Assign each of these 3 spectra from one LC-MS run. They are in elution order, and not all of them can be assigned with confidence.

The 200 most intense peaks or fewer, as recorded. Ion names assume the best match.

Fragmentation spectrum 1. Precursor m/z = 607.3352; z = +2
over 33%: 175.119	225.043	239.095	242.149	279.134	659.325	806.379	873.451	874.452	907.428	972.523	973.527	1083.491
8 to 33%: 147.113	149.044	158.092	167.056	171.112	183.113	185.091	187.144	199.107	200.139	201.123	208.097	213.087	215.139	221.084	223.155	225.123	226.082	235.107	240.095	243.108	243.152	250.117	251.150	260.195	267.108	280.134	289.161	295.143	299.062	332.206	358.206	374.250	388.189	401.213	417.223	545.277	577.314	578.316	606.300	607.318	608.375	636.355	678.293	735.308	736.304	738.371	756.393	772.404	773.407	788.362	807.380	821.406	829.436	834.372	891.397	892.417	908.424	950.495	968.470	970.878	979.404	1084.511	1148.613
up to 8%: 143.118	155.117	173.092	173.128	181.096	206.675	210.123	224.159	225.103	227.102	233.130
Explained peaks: 175.119 = y1, 289.161 = y3, 417.223 = y4, 545.277 = y5, 659.325 = y6, 772.404 = y7, 873.451 = y8, 972.523 = y9, 242.149 = b2, 158.092 = y1-NH3, 225.123 = b2-NH3, 243.108 = int. QGG, 243.152 = b2 13C, 773.407 = y7 13C, 874.452 = y8 13C, 973.527 = y9 13C
Peptide matches:
1) LQVTLNQQGGR | 0.99

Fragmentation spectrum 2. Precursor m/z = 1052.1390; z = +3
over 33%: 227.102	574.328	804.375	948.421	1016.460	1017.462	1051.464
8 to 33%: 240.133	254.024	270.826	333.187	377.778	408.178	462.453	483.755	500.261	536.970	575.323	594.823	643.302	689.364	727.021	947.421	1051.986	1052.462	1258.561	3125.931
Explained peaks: 333.187 = y3, 574.328 = y6, 804.375 = y8, 1016.460 = y10, 1258.561 = y13, 947.421 = b9-H2O, 1051.464 = precursor 3+, 227.102 = int. PE, 643.302 = int. PAPEFT, 948.421 = b9-H2O 13C, 1017.462 = y10 13C
Peptide matches:
1) QHSPDGTELPAPEFTATDGNAPDDDGAISAR via the M+2 peak | 0.60
2) something unlisted | 0.40

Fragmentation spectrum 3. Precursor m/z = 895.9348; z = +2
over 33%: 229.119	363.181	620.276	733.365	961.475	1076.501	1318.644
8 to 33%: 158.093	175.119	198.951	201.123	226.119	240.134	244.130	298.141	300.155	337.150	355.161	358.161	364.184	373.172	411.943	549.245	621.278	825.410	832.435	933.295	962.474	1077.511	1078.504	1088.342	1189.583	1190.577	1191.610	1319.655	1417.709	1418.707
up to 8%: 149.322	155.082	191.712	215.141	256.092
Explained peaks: 175.119 = y1, 363.181 = y3, 549.245 = y5, 620.276 = y6, 733.365 = y7, 832.435 = y8, 961.475 = y9, 1076.501 = y10, 1189.583 = y11, 1318.644 = y12, 1417.709 = y13, 244.130 = b3, 373.172 = b4, 158.093 = y1-NH3, 226.119 = b3-H2O, 355.161 = b4-H2O, 201.123 = int. VE-CO, 229.119 = int. VE, 358.161 = int. EVE, 364.184 = y3 13C, 621.278 = y6 13C, 962.474 = y9 13C, 1077.511 = y10 13C, 1190.577 = y11 13C, 1319.655 = y12 13C, 1418.707 = y13 13C
Peptide matches:
1) GSVEVELDEVLAADGMR via the M+1 peak | 0.99

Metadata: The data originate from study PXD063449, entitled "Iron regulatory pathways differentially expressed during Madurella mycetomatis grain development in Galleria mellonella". Source organism: Madurella mycetomatis. The sample: strain: MM55; material: mycelia; treatment: iron limitation; time: 7 days; medium: iron-deplete yeast nitrogen base with glucose and glutamine, pH 6.5; extract: SDS lysate, FASP tryptic digest. Protease used: trypsin. Peptides were fragmented with HCD and the spectra were recorded on Q Exactive.